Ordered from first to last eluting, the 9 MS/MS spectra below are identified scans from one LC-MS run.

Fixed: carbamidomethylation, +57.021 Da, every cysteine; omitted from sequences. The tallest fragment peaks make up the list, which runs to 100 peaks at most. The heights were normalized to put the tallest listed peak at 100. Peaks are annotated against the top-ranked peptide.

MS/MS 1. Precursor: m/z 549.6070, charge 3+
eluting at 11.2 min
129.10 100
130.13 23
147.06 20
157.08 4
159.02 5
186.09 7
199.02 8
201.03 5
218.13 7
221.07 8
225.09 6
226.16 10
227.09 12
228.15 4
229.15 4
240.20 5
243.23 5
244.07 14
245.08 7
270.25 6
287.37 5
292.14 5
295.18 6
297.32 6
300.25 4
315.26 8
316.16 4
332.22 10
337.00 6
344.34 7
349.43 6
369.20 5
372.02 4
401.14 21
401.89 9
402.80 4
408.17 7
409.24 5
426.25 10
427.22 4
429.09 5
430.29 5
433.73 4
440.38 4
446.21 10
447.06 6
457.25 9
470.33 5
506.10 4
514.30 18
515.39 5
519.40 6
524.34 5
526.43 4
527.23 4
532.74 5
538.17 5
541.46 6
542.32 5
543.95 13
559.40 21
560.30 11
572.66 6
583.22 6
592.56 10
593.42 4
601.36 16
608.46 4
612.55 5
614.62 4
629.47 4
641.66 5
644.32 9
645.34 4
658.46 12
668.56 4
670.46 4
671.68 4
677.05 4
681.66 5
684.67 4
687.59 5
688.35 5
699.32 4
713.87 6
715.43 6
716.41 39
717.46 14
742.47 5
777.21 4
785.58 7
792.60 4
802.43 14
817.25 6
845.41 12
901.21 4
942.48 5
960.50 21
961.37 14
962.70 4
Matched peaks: 147.06 [y1], 218.13 [y2], 332.22 [y3], 446.21 [y4], 559.40 [y5], 687.59 [y6], 802.43 [y7], 401.14 [b3], 514.30 [b4], 716.41 [b6], 845.41 [b7], 960.50 [b8], 658.46 [b11²⁺], 457.25 [y8-H2O²⁺], 592.56 [b10-H2O²⁺], 129.10 [a1 or y1-H2O], 601.36 [b5 or b10²⁺], 543.95 [precursor-H2O³⁺], 515.39 [b4 M+1], 717.46 [b6 M+1], 961.37 [b8 M+1]
Proposed peptide: REDLSDEDKLNNAK, 99%
Formula: C66H111N21O28
Calculated monoisotopic mass: 1645.7907 Da
Bonds covered: 10 of 13
Measured neutral mass: 1645.799 Da
Residues the ladder does not order: R1-D3, S5-D6

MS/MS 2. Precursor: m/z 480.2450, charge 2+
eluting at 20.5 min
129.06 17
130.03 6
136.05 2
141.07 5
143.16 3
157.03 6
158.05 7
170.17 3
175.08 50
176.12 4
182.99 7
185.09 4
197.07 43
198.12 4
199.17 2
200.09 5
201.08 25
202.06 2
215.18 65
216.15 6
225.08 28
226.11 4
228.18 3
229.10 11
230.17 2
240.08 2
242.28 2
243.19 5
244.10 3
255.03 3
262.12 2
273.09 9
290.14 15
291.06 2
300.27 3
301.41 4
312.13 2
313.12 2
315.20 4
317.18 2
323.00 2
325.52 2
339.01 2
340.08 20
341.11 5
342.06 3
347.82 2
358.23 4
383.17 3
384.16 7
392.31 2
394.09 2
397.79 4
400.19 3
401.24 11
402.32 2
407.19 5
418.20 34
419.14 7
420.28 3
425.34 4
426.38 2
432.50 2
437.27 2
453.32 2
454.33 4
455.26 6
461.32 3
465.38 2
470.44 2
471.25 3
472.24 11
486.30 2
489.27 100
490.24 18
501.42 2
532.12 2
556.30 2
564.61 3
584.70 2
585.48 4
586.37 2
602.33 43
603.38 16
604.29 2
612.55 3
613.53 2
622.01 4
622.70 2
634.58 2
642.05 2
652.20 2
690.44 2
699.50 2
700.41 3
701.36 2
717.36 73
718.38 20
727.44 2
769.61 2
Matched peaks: 175.08 [y1], 290.14 [y2], 418.20 [y3], 489.27 [y4], 602.33 [y5], 717.36 [y6], 243.19 [b2], 358.23 [b3], 158.05 [y1-NH3], 273.09 [y2-NH3], 400.19 [y3-H2O], 401.24 [y3-NH3], 225.08 [b2-H2O], 340.08 [b3-H2O], 215.18 [a2], 402.32 [y3-NH3 M+1], 419.14 [y3 M+1], 490.24 [y4 M+1], 603.38 [y5 M+1], 718.38 [y6 M+1]
Proposed peptide: ELDLAQDR, 99%
Formula: C39H66N12O16
Calculated monoisotopic mass: 958.4720 Da
Bonds covered: 6 of 7
Species: Sus scrofa
Measured neutral mass: 958.475 Da
Residues the ladder does not order: E1-L2

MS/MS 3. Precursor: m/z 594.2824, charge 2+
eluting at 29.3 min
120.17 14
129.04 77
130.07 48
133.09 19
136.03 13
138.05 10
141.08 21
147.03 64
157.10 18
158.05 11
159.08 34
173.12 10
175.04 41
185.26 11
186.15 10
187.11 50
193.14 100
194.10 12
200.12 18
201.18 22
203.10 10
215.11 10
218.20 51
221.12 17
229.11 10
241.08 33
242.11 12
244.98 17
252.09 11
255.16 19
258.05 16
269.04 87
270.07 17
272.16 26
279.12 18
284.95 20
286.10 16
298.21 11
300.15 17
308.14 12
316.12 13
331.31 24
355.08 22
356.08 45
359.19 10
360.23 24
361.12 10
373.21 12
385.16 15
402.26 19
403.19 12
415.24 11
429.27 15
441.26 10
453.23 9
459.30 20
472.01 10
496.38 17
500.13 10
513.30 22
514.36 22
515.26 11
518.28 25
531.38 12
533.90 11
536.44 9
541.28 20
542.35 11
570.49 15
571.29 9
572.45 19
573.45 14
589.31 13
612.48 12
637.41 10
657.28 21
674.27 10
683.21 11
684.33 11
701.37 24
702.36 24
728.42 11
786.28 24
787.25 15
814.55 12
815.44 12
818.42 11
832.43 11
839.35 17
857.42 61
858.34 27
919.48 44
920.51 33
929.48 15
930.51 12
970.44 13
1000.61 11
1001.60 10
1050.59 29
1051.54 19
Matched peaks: 147.03 [y1], 218.20 [y2], 331.31 [y3], 402.26 [y4], 531.38 [y5], 832.43 [y7], 919.48 [y8], 1050.59 [y9], 269.04 [b2], 356.08 [b3], 657.28 [b5], 786.28 [b6], 857.42 [b7], 970.44 [b8], 129.04 [y1-H2O], 200.12 [y2-H2O], 839.35 [b7-H2O], 241.08 [a2], 514.36 [y5-NH3 or a4], 159.08 [Imm-W], 787.25 [b6 M+1], 858.34 [b7 M+1], 920.51 [y8 M+1], 1051.54 [y9 M+1]
Proposed peptide: HMSWDEALAK, 99%
Formula: C52H78N14O16S
Calculated monoisotopic mass: 1186.5441 Da
Bonds covered: 8 of 9
Measured neutral mass: 1186.550 Da
Residues the ladder does not order: W4-D5

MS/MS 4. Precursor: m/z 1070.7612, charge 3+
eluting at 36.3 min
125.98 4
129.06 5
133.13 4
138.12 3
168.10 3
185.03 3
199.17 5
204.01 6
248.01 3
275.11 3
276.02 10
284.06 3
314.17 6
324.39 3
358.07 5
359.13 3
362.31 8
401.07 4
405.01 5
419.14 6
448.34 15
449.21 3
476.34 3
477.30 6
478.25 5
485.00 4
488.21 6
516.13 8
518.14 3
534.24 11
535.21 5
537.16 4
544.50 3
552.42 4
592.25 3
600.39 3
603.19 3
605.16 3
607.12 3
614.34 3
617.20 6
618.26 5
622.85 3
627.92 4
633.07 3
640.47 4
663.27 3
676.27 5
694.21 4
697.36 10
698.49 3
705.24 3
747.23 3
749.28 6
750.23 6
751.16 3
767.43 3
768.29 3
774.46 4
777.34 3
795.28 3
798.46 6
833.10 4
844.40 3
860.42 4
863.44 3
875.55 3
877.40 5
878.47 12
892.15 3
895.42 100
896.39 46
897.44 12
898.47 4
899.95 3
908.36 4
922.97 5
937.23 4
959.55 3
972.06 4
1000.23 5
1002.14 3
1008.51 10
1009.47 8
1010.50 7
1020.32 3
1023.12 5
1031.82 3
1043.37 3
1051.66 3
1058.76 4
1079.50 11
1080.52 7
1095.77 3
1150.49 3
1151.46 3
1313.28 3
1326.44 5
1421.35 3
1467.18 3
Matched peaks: 362.31 [y3], 477.30 [y4], 640.47 [y5], 697.36 [y6], 798.46 [y7], 895.42 [y8], 448.34 [y8²⁺], 1008.51 [y9], 1079.50 [y10], 276.02 [b2], 405.01 [b3], 534.24 [b4], 694.21 [b5], 795.28 [b6], 878.47 [y8-NH3 or y16-NH3²⁺], 535.21 [b4 M+1], 698.49 [y6 M+1], 896.39 [y8 M+1], 1009.47 [y9 M+1], 1080.52 [y10 M+1]
Proposed peptide: DCEECTCGQNAISCCNTAAIPTGYDTNK, 99%
Formula: C124H196N38O52S5
Calculated monoisotopic mass: 3209.2464 Da
Bonds covered: 13 of 27
Species: Sus scrofa
Measured neutral mass: 3209.262 Da
Residues the ladder does not order: D1-C2, C7-A18, T26-K28

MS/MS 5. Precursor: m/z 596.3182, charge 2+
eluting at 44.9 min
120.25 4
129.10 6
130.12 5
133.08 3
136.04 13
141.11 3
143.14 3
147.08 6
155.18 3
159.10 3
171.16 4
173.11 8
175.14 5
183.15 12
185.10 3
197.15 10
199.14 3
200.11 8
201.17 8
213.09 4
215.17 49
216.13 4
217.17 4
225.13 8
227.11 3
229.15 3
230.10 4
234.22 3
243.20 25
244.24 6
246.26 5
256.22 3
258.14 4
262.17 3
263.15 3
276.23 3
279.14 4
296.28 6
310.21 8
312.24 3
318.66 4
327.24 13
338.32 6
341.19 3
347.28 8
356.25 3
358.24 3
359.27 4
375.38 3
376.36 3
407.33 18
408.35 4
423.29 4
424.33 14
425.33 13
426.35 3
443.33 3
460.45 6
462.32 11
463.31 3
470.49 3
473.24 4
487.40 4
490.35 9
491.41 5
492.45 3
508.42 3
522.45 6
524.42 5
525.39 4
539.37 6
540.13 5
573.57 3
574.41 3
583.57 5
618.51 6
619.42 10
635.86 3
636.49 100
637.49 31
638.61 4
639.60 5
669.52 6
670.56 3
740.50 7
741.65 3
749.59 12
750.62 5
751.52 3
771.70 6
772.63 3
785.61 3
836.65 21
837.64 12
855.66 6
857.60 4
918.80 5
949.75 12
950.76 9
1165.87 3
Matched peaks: 424.33 [y3], 539.37 [y4], 636.49 [y5], 749.59 [y6], 836.65 [y7], 949.75 [y8], 243.20 [b2], 356.25 [b3], 443.33 [b4], 407.33 [y3-NH3], 618.51 [y5-H2O], 619.42 [y5-NH3], 225.13 [b2-H2O], 338.32 [b3-H2O], 215.17 [a2], 136.04 [Imm-Y], 408.35 [y3-NH3 M+1], 637.49 [y5 M+1], 837.64 [y7 M+1], 950.76 [y8 M+1]
Proposed peptide: ELLSIPDNYK, 99%
Formula: C54H86N12O18
Calculated monoisotopic mass: 1190.6183 Da
Bonds covered: 6 of 9
Measured neutral mass: 1190.622 Da
Residues the ladder does not order: E1-L2, N8-K10

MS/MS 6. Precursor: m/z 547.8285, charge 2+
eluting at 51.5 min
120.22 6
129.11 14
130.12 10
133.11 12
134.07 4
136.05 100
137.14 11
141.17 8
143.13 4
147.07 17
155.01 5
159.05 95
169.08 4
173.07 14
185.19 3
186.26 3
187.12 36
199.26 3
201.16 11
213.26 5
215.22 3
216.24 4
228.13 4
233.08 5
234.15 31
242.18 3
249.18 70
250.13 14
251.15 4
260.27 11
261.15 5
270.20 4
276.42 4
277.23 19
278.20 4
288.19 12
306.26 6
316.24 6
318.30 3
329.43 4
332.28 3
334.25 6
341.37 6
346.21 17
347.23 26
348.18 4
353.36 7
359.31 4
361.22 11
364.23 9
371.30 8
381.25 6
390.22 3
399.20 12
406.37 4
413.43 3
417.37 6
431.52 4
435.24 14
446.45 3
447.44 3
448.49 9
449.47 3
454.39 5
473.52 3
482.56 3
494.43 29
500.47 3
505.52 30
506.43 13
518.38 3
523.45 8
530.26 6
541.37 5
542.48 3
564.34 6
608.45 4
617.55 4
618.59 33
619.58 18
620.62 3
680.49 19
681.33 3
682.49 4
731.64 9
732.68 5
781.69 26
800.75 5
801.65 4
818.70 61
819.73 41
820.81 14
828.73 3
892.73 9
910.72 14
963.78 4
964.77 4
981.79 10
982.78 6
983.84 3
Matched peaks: 147.07 [y1], 260.27 [y2], 361.22 [y3], 448.49 [y4], 505.52 [y5], 618.59 [y6], 731.64 [y7], 818.70 [y8], 981.79 [y9], 277.23 [b2], 364.23 [b3], 431.52 [y4-NH3], 800.75 [y8-H2O], 963.78 [y9-H2O], 346.21 [b3-H2O], 249.18 [a2], 136.05 [Imm-Y], 506.43 [y5 M+1], 732.68 [y7 M+1], 819.73 [y8 M+1], 982.78 [y9 M+1]
Proposed peptide: LYSILGSTLK, 99%
Formula: C51H87N11O15
Calculated monoisotopic mass: 1093.6383 Da
Bonds covered: 9 of 9
Measured neutral mass: 1093.642 Da
Residues the ladder does not order: none

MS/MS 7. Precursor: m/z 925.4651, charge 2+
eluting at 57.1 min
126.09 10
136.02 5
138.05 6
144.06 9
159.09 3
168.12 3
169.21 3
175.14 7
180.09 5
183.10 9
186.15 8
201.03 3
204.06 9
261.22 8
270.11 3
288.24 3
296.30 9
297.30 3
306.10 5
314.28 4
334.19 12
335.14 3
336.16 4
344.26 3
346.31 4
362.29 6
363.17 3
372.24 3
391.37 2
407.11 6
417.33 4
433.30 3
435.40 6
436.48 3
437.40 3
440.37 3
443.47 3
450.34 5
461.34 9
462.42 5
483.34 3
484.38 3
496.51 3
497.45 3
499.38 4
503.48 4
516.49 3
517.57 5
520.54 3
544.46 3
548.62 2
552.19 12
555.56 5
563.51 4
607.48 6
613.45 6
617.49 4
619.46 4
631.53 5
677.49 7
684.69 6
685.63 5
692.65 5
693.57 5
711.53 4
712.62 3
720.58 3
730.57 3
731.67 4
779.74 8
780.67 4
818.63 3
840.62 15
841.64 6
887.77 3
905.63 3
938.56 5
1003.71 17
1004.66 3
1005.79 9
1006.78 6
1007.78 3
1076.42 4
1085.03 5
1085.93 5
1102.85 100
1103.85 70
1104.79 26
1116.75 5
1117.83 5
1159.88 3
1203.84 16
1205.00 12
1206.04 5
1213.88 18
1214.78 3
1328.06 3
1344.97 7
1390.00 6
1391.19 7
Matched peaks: 496.51 [y4], 692.65 [y6], 779.74 [y7], 1005.79 [y9], 1102.85 [y10], 552.19 [y10²⁺], 1203.84 [y11], 1390.00 [y12], 461.34 [b4], 183.10 [b2-H2O], 296.30 [b3-H2O], 443.47 [b4-H2O], 730.57 [b6-H2O], 619.46 [a5], 720.58 [a6], 780.67 [y7 M+1], 1006.78 [y9 M+1], 1103.85 [y10 M+1], 1205.00 [y11 M+1]
Proposed peptide: VTIM(+15.99)WTPPESPVTGYR, 99%
Formula: C84H128N20O25S
Calculated monoisotopic mass: 1848.9080 Da
Bonds covered: 7 of 15
Measured neutral mass: 1848.916 Da
Residues the ladder does not order: V1-M4, P8-E9, P11-V12, T13-R16

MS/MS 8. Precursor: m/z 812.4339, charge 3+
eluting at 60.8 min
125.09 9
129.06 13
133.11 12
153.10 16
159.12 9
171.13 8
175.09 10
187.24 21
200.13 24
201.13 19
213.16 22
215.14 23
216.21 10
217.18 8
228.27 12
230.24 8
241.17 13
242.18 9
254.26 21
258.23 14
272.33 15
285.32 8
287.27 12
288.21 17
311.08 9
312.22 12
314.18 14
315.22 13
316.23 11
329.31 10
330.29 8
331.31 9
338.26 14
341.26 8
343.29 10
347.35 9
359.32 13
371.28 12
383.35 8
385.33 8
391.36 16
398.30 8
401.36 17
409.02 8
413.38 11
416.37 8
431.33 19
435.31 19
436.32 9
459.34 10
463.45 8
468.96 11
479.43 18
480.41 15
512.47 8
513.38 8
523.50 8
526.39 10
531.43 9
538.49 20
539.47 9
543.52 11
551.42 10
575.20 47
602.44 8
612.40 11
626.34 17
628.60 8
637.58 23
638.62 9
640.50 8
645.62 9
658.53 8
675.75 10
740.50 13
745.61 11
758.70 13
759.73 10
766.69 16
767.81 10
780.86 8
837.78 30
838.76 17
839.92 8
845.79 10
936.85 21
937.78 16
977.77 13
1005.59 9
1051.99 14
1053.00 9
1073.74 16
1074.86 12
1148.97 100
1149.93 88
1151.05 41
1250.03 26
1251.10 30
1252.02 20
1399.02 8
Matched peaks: 288.21 [y2], 401.36 [y3], 538.49 [y4], 637.58 [y5], 766.69 [y6], 837.78 [y7], 936.85 [y8], 1148.97 [y10], 575.20 [y10²⁺], 1250.03 [y11], 215.14 [b2], 272.33 [b3], 343.29 [b4], 543.52 [b6], 758.70 [b9], 1073.74 [b12], 254.26 [b3-H2O], 612.40 [b7-H2O], 740.50 [b9-H2O], 187.24 [a2], 602.44 [a7], 539.47 [y4 M+1], 638.62 [y5 M+1], 767.81 [y6 M+1], 838.76 [y7 M+1], 937.78 [y8 M+1], 1149.93 [y10 M+1]
Proposed peptide: LTGAEASGAVTDITPDVAEVHLLR, 99%
Formula: C105H175N29O37
Calculated monoisotopic mass: 2434.2704 Da
Bonds covered: 15 of 23
Measured neutral mass: 2434.280 Da
Residues the ladder does not order: L1-T2, E5-A6, S7-A9, V10-D12, P15-D16, L23-R24

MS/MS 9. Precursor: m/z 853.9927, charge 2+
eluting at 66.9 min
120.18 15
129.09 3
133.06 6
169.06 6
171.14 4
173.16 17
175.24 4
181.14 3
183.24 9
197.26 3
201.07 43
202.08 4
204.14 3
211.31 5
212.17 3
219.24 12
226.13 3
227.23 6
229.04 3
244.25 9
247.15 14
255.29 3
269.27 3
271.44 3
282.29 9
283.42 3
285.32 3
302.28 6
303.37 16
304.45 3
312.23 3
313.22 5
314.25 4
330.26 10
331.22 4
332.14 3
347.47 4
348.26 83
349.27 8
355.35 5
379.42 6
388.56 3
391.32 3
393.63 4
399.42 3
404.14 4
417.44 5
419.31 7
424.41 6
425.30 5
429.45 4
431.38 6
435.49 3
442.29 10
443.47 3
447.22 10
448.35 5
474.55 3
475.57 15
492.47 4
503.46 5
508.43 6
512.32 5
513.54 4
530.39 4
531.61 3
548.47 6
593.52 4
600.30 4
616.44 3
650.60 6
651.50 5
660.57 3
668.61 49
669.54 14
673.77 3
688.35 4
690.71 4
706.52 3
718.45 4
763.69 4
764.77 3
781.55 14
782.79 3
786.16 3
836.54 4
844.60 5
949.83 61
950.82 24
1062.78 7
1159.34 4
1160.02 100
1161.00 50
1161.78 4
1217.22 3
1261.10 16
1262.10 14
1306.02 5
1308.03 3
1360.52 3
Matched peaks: 244.25 [y2], 442.29 [y4], 668.61 [y6], 781.55 [y7], 949.83 [y9], 475.57 [y9²⁺], 1062.78 [y10], 1160.02 [y11], 1261.10 [y12], 201.07 [b2], 348.26 [b3], 447.22 [b4], 548.47 [b5], 227.23 [y2-NH3], 424.41 [y4-H2O], 183.24 [b2-H2O], 330.26 [b3-H2O], 429.45 [b4-H2O], 530.39 [b5-H2O], 173.16 [a2], 419.31 [a4], 120.18 [Imm-F], 443.47 [y4 M+1], 669.54 [y6 M+1], 950.82 [y9 M+1], 1161.00 [y11 M+1], 1262.10 [y12 M+1]
Proposed peptide: SIFVTPLPALPEPTPK, 99%
Formula: C82H131N17O22
Calculated monoisotopic mass: 1705.9655 Da
Bonds covered: 10 of 15
Measured neutral mass: 1705.971 Da
Residues the ladder does not order: S1-I2, P8-A9, P11-E12, P13-T14, P15-K16

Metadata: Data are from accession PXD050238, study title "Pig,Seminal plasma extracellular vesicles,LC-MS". Derived from Sus scrofa domesticus. The sample: strain: Yorkshire; material: seminal plasma extracellular vesicles; extract: ultracentrifugation-isolated vesicles, urea lysis, FASP trypsin digest. Digestion enzyme: trypsin. The instrument was Orbitrap Fusion, and the fragmentation method was HCD. Fragment tolerance: 0.5 m/z.